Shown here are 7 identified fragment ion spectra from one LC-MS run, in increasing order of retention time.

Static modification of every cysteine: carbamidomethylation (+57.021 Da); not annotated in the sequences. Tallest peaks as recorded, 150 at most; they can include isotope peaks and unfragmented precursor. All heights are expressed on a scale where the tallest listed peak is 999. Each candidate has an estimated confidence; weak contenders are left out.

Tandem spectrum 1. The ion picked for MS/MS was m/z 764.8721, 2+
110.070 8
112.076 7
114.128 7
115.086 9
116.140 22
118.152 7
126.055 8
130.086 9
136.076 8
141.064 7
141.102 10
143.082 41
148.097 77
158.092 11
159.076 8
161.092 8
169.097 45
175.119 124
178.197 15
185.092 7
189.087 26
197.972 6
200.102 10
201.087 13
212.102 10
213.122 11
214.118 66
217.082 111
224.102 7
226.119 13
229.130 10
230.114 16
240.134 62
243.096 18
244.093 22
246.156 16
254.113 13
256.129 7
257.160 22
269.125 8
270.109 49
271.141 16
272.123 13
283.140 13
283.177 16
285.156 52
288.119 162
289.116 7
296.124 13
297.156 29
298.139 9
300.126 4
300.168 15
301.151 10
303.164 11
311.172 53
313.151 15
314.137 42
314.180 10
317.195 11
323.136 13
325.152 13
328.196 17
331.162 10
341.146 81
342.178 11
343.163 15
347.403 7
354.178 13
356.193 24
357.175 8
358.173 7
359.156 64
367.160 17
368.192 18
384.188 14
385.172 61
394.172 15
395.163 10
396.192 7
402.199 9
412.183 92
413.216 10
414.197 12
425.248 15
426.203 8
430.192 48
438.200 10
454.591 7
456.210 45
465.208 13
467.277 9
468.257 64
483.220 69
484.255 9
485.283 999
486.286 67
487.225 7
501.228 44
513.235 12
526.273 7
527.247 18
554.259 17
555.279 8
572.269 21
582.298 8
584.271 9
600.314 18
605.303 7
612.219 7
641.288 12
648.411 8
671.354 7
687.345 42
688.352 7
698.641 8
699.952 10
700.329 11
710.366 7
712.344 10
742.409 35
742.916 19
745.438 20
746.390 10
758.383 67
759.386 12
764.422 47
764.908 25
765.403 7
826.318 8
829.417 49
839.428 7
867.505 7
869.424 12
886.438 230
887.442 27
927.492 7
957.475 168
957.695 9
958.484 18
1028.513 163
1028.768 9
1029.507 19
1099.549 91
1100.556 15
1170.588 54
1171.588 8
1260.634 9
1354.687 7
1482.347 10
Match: SEAAAAAAGAASDPAAAR
Est. probability: 99%
Could also be: none found
Modifications: none; Molecular formula: C61H101N21O25; Monoisotopic mass: 1527.7277 Da; Species: Mus musculus; Measured neutral mass: 1527.730 Da
Fragment matches:
mz,ion
485.283,y5
886.438,y10
957.475,y11
1028.513,y12
288.119,b3
175.119,y1
217.082,b2
412.183,b5-H2O
1099.549,y13
341.146,b4-H2O
483.220,b6-H2O
758.383,y8
486.286,y5 iso1
214.118,internal AAA
468.257,y5-NH3
359.156,b4
240.134,internal PAA
1170.588,y14
311.172,internal PAAA
285.156,internal AAAA
829.417,y9
270.109,b3-H2O
430.192,b5
169.097,internal PA
501.228,b6
687.345,y7
143.082,internal AA
887.442,y10 iso1
189.087,a2
572.269,b7
600.314,y6
958.484,y11 iso1
554.259,b7-H2O
246.156,y2
271.141,internal AAAG
230.114,internal AAS
1100.556,y13 iso1
343.163,internal EAAA
300.168,y3-NH3
272.123,internal EAA
254.113,internal EAA-H2O
201.087,internal EA
759.386,y8 iso1
317.195,y3
158.092,y1-NH3
700.329,b9
712.344,y17-H2O 2+
331.162,a4
200.102,internal AAG
141.102,internal PA-CO
212.102,internal AAS-H2O
229.130,y2-NH3
402.199,a5
115.086,internal AA-CO
1171.588,y14 iso1
159.076,internal AS
582.298,y6-H2O
688.352,y7 iso1
141.064,internal AS-H2O

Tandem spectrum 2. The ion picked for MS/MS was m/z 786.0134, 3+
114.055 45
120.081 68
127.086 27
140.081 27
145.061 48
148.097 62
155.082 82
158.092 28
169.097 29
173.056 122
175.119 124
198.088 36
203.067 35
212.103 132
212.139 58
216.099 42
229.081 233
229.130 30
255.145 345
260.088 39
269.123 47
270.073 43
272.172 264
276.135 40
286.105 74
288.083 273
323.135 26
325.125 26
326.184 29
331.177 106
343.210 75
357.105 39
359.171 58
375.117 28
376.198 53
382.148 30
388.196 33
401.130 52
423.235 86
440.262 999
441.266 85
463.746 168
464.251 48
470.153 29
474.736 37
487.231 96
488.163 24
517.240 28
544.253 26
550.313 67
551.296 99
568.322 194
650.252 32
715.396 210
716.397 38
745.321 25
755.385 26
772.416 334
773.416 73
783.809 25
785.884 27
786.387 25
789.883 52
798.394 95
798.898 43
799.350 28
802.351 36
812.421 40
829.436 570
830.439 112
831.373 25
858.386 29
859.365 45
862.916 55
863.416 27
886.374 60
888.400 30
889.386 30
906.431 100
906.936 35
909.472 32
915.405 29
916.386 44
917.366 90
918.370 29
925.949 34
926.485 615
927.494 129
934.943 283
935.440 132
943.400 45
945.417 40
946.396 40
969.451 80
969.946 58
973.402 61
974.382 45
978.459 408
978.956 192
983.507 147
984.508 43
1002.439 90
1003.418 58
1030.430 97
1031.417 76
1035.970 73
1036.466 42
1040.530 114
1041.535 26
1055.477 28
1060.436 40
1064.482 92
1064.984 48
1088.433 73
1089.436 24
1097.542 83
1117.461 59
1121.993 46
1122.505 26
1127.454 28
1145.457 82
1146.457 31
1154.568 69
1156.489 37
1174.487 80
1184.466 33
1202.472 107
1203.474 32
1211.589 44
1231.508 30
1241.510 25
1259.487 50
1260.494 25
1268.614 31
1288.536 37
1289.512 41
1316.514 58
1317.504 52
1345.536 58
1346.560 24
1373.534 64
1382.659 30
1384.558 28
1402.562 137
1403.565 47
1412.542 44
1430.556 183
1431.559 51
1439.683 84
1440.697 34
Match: [Acetyl]-ADGDSGSERGGGGGGGGGPGGFQPAPR
Est. probability: 99%
Could also be: none found
Modifications: acetylation on the N-terminus; Molecular formula: C94H142N34O38; Monoisotopic mass: 2355.0224 Da; Species: Mus musculus; Measured neutral mass: 2355.018 Da
Fragment matches:
mz,ion
440.262,y4
926.485,y9
829.436,y8
978.459,y23 2+
255.145,y2-NH3
772.416,y7
934.943,y22 2+
288.083,internal DGD
272.172,y2
229.081,b2
715.396,y6
568.322,y5
978.956,y23 2+ iso1
1430.556,b18
463.746,y9 2+
983.507,y10
1402.562,a18
212.103,internal GGP
935.440,y22 2+ iso1
927.494,y9 iso1
175.119,y1
173.056,internal DG
1040.530,y11
830.439,y8 iso1
1202.472,b14
906.431,y21 2+
551.296,y5-NH3
487.231,internal PGGFQ
798.394,y19 2+
1064.482,y25 2+
917.366,b9
423.235,y4-NH3
441.266,y4 iso1
1439.683,y18
1097.542,y12
155.082,internal GP
1145.457,b13
969.451,y23-H2O 2+
343.210,y3
286.105,b3
1088.433,b12
773.416,y7 iso1
1035.970,y24 2+
1154.568,y13
120.081,F immonium
1373.534,b17
1345.536,a17
359.171,internal PGGF
969.946,y23-H2O 2+ iso1
1316.514,b16
862.916,y20 2+
401.130,b4
789.883,y19-NH3 2+
1431.559,b18 iso1
1259.487,b15
464.251,y9 2+ iso1
1064.984,y25 2+ iso1
145.061,internal SG
1403.565,a18 iso1
269.123,internal GGGP
1121.993,y26 2+
974.382,b10
114.055,b1
1211.589,y14
1412.542,b18-H2O
798.898,y19 2+ iso1
984.508,y10 iso1
1036.466,y24 2+ iso1
1060.436,a12
276.135,internal FQ
260.088,internal GDS
716.397,y6 iso1
203.067,internal DS
906.936,y21 2+ iso1
1440.697,y18 iso1
1184.466,b14-H2O
650.252,b16-NH3 2+
1203.474,b14 iso1
1146.457,b13 iso1
1268.614,y15
1382.659,y17
470.153,b5-H2O
918.370,b9 iso1
326.184,y3-NH3
169.097,internal PA
1055.477,y25-H2O 2+
375.117,internal DGDS
158.092,y1-NH3
127.086,internal GP-CO
863.416,y20 2+ iso1
1041.535,y11 iso1
755.385,y7-NH3
783.809,b20-H2O 2+
1260.494,b15 iso1
488.163,b5
1089.436,b12 iso1

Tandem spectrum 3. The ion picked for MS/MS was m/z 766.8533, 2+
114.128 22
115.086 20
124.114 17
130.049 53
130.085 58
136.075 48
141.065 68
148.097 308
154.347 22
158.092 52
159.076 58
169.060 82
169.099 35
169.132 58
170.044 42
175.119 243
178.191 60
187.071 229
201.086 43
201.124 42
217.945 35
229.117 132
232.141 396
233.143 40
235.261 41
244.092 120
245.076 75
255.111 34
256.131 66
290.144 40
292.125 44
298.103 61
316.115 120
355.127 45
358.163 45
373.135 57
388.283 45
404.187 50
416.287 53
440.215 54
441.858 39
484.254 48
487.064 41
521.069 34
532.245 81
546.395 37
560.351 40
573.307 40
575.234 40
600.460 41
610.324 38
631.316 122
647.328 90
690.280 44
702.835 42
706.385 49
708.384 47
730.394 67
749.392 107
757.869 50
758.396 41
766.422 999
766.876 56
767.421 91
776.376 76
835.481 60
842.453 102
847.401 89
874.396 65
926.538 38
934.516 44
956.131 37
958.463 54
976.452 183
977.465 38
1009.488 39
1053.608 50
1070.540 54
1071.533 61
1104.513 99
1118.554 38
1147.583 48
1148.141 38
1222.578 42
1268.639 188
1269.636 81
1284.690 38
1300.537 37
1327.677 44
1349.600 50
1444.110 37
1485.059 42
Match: LDEAQEAECQALR
Est. probability: 95%
Could also be: none found
Modifications: only the fixed ones; Molecular formula: C61H101N19O25S; Monoisotopic mass: 1531.6937 Da; Species: Mus musculus; Measured neutral mass: 1531.692 Da
Fragment matches:
mz,ion
175.119,y1
976.452,y8
229.117,b2
1104.513,y9
647.328,y5
847.401,y7
776.376,y6
158.092,y1-NH3
358.163,b3
201.124,a2

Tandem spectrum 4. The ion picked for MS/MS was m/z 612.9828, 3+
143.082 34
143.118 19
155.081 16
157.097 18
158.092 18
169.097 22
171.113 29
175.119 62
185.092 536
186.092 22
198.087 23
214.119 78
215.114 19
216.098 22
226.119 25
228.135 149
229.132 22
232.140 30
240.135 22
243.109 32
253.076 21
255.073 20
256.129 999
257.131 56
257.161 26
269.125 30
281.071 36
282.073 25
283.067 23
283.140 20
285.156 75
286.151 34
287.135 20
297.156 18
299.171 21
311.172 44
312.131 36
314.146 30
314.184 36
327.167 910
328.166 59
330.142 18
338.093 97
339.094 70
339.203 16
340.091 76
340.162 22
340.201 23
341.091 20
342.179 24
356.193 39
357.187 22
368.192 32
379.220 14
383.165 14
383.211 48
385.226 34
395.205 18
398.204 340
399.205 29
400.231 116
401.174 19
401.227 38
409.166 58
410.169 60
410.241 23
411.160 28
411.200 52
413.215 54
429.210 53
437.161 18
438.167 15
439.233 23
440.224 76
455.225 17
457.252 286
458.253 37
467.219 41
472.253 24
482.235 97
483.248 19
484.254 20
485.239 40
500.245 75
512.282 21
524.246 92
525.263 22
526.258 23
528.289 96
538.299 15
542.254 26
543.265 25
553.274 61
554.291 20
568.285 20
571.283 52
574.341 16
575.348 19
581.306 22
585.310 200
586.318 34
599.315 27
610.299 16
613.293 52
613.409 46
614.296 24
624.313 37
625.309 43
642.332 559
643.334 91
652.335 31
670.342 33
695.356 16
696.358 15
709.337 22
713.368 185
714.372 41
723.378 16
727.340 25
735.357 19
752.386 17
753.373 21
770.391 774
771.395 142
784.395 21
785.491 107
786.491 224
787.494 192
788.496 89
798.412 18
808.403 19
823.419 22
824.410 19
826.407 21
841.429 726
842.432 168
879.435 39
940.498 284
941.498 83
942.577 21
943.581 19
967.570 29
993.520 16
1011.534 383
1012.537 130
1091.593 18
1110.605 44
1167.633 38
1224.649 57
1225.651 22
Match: [Acetyl]-AAAAASGAGGVAVAGAGGAGPAGR
Est. probability: 99%
Could also be: none found
Modifications: acetylation on the N-terminus; Molecular formula: C75H125N27O27; Monoisotopic mass: 1835.9238 Da; Species: Mus musculus; Measured neutral mass: 1835.927 Da
Fragment matches:
mz,ion
256.129,b3
327.167,b4
770.391,y10
841.429,y11
642.332,y8
185.092,b2
1011.534,y13
398.204,b5
457.252,y5
940.498,y12
585.310,y7
713.368,y9
842.432,y11 iso1
228.135,a3
771.395,y10 iso1
1012.537,y13 iso1
400.231,y4
528.289,y6
524.246,b7-H2O
643.334,y8 iso1
941.498,y12 iso1
214.119,internal AAA
440.224,y5-NH3
285.156,internal AAAA
175.119,y1
1224.649,y16
257.131,b3 iso1
1110.605,y14
625.309,y8-NH3
714.372,y9 iso1
485.239,b6
879.435,b12-H2O
1167.633,y15
458.253,y5 iso1
286.151,y3-NH3
143.082,internal AA
586.318,y7 iso1
243.109,internal GAGG
232.140,y2
399.205,b5 iso1
171.113,internal VA
542.254,b7
727.340,b10
226.119,internal AGP
198.087,internal ASG-H2O
169.097,internal PA
216.098,internal ASG
357.187,y9 2+
1225.651,y16 iso1
229.132,y5 2+
299.171,a4
826.407,b11
568.285,y7-NH3
287.135,internal AASG
283.140,internal GAGP
215.114,y2-NH3
143.118,internal VA-CO
824.410,y11-NH3
808.403,b11-H2O
297.156,internal AGPA
157.097,a2
158.092,y1-NH3
798.412,a11
155.081,internal GP

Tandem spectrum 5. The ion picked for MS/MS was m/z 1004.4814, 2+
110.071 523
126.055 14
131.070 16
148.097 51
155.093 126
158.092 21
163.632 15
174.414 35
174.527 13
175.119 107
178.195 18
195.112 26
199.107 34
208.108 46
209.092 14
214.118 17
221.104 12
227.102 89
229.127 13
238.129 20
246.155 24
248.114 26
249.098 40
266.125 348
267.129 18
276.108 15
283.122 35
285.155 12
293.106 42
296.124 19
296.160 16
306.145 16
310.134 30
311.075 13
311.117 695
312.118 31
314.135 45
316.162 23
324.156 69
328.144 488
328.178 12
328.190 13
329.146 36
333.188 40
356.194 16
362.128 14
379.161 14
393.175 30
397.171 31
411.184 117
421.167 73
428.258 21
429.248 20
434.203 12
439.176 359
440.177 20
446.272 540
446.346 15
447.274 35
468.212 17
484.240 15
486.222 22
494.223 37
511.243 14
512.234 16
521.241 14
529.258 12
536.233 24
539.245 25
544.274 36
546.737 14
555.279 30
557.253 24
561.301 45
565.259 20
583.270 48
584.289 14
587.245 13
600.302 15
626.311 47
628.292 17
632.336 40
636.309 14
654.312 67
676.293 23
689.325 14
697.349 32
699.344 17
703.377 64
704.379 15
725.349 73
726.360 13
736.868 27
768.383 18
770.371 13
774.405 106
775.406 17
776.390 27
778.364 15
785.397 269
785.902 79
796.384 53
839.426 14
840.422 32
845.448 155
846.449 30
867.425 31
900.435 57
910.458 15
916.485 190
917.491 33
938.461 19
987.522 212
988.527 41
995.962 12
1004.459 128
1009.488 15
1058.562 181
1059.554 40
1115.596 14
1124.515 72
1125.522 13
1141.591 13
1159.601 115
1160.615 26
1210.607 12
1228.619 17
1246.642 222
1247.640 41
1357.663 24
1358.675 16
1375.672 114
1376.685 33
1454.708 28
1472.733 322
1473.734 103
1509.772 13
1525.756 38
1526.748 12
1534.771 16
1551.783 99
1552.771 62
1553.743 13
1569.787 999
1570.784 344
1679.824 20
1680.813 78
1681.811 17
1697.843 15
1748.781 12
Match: [Acetyl]-MHQPPESTAAAAAAADISAR
Est. probability: 99%
Could also be: none found
Modifications: acetylation on the N-terminus; Molecular formula: C83H134N26O30S; Monoisotopic mass: 2006.9480 Da; Species: Mus musculus; Measured neutral mass: 2006.948 Da
Fragment matches:
mz,ion
1569.787,y17
311.117,b2
446.272,y4
110.071,H immonium
439.176,b3
266.125,internal HQ
1570.784,y17 iso1
1472.733,y16
785.397,y17 2+
1246.642,y14
987.522,y11
916.485,y10
1058.562,y12
845.448,y9
411.184,a3
1159.601,y13
1375.672,y15
175.119,y1
774.405,y8
1473.734,y16 iso1
1551.783,y17-H2O
227.102,internal PE
785.902,y17 2+ iso1
1680.813,y18-NH3
421.167,b3-H2O
324.156,internal PPE
703.377,y7
583.270,internal PPESTA
561.301,y5
314.135,internal PES
293.106,b2-H2O
1247.640,y14 iso1
988.527,y11 iso1
333.188,y3
632.336,y6
329.146,internal AAAD
544.274,y5-NH3
283.122,a2
447.274,y4 iso1
199.107,internal PE-CO
917.491,y10 iso1
1376.685,y15 iso1
840.422,y18-H2O 2+
312.118,b2 iso1
846.449,y9 iso1
1454.708,y16-H2O
736.868,y16 2+
776.390,y17-H2O 2+
195.112,internal PP
1357.663,y15-H2O
536.233,b4
557.253,internal PESTAA
246.155,y2
316.162,y3-NH3
486.222,internal PESTA
428.258,y4-H2O
158.092,y1-NH3
238.129,internal HQ-CO
429.248,y4-NH3
440.177,b3 iso1
1679.824,y18-H2O
296.124,internal PES-H2O
267.129,internal HQ iso1
1681.811,y18-NH3 iso1
1228.619,y14-H2O
214.118,internal AAA
775.406,y8 iso1
306.145,internal PPE-H2O
512.234,internal PPEST
1358.675,y15-H2O iso1
1697.843,y18
704.379,y7 iso1
209.092,internal PE-H2O
546.737,b10 2+
229.127,y2-NH3
1141.591,y13-H2O
995.962,p-NH3 2+
285.155,internal AAAA

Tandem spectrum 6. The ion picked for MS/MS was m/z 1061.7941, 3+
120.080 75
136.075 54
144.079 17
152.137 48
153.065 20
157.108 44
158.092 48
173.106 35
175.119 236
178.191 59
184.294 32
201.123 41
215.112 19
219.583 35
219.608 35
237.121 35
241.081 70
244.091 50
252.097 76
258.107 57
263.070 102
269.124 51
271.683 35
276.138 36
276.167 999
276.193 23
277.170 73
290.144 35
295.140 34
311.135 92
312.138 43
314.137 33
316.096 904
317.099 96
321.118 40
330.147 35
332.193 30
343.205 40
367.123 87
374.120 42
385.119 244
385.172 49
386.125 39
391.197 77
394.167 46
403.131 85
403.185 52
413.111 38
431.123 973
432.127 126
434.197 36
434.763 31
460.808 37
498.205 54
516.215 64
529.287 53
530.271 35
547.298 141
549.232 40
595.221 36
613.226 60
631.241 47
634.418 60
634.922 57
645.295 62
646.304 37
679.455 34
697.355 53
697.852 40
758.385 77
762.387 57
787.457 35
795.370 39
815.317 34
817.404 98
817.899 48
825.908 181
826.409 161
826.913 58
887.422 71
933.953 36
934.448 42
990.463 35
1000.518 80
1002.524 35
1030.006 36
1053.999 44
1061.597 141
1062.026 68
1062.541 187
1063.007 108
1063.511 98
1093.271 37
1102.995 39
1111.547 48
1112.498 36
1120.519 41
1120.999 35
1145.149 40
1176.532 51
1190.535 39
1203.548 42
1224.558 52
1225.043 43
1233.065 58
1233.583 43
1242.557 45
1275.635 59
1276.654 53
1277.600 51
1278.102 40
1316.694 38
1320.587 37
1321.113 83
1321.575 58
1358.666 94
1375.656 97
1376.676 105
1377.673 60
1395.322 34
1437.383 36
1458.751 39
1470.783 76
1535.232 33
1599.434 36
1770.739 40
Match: [Gln->pyro-Glu]-QGM[Oxidation]DLSANQDEETDQETFQLEIDRDTR
Est. probability: 90%
Could also be: none found
Modifications: cyclisation to pyroglutamate on the N-terminus and oxidation on M3; Molecular formula: C128H199N37O56S; Monoisotopic mass: 3182.3582 Da; Species: Mus musculus; Measured neutral mass: 3182.360 Da
Fragment matches:
mz,ion
276.167,y2
431.123,b4
316.096,b3
175.119,y1
825.908,y13 2+
826.409,y13 2+ iso1
547.298,y4
432.127,b4 iso1
1376.676,y11-NH3
263.070,internal M[Oxidation]D
317.099,b3 iso1
367.123,b4-CH4SO
403.131,a4
391.197,y3
758.385,y6-NH3
252.097,b3-CH4SO
120.080,F immonium
277.170,y2 iso1
887.422,y7-NH3
645.295,y5-NH3
1377.673,y11-NH3 iso1
613.226,b6-H2O
1275.635,y10-NH3
826.913,y13 2+ iso2
258.107,internal QE
697.355,y11 2+
529.287,y4-H2O
158.092,y1-NH3
631.241,b6
157.108,y1-H2O
934.448,y15 2+ iso1
374.120,internal DEE
201.123,internal LS
697.852,y11 2+ iso1
413.111,b4-H2O
646.304,y5-NH3 iso1
1320.587,y22 2+
933.953,y15 2+
530.271,y4-NH3

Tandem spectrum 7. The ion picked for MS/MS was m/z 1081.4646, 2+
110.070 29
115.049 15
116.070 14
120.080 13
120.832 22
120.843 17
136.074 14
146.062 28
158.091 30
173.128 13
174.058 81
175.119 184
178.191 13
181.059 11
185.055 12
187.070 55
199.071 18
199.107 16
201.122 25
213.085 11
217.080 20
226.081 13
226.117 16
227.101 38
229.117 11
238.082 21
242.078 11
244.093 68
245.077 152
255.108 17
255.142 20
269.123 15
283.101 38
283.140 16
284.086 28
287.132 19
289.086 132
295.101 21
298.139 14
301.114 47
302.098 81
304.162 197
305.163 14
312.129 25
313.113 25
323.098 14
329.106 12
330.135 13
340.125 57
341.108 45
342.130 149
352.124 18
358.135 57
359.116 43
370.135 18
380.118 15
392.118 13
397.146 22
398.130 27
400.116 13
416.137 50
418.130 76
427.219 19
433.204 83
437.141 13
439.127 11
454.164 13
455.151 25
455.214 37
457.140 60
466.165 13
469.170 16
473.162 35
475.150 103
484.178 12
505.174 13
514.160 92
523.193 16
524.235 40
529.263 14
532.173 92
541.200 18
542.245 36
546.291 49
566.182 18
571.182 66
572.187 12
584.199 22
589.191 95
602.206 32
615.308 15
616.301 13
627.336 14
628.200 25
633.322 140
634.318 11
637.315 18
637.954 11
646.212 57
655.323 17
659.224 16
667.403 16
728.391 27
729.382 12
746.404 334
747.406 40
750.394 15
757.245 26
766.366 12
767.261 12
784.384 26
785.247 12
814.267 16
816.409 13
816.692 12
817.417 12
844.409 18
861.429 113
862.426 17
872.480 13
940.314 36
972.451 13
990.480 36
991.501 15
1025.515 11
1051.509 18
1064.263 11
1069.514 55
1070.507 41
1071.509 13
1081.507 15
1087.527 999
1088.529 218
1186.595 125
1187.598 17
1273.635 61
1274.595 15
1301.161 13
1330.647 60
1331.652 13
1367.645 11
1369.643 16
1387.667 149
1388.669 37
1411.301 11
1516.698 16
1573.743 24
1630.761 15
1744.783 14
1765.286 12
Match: [Acetyl]-MDEGGGGEGGSVPEDLSLEER
Est. probability: 99%
Could also be: none found
Modifications: acetylation on the N-terminus; Molecular formula: C86H136N24O39S; Monoisotopic mass: 2160.9117 Da; Species: Mus musculus; Measured neutral mass: 2160.915 Da
Fragment matches:
mz,ion
1087.527,y9
746.404,y6
1088.529,y9 iso1
304.162,y2
175.119,y1
245.077,internal DE
342.130,internal PED
1387.667,y13
633.322,y5
289.086,b2
1186.595,y10
861.429,y7
475.150,b4
589.191,b6
532.173,b5
514.160,b5-H2O
433.204,y3
302.098,internal DEG
174.058,b1
418.130,b3
244.093,internal EGG
571.182,b6-H2O
1273.635,y11
1330.647,y12
457.140,b4-H2O
646.212,b7
1069.514,y9-H2O
187.070,internal EG
546.291,y4
301.114,internal EGGG
747.406,y6 iso1
227.101,internal PE
455.214,internal PEDL
1388.669,y13 iso1
542.245,internal PEDLS
990.480,y8
158.091,y1-NH3
284.086,internal DEG-H2O
146.062,a1
728.391,y6-H2O
757.245,b8-H2O
201.122,internal LS
628.200,b7-H2O
1573.743,y15
217.080,internal DE-CO
287.132,y2-NH3
637.315,y11 2+
862.426,y7 iso1
1187.598,y10 iso1
1369.643,y13-H2O
1516.698,y14
814.267,b9-H2O
199.107,internal PE-CO
615.308,y5-H2O
1630.761,y16
115.049,internal GG
1744.783,y18
305.163,y2 iso1
529.263,y4-NH3
173.128,internal LS-CO
400.116,b3-H2O
226.081,internal EGG-H2O
616.301,y5-NH3
1331.652,y12 iso1
972.451,y8-H2O
572.187,b6-H2O iso1
729.382,y6-NH3
229.117,internal DL

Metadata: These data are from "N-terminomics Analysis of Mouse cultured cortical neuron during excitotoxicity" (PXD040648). The material is from Mus musculus. Sample conditions: strain: C57BL/6; material: primary cortical neurons (embryonic, 7 days in vitro); medium: neurobasal medium with B27; extract: N-terminal peptide enrichment (TAILS); fraction: fraction 1. The proteins were cleaved with trypsin. How were the spectra acquired? On LTQ Orbitrap, using HCD.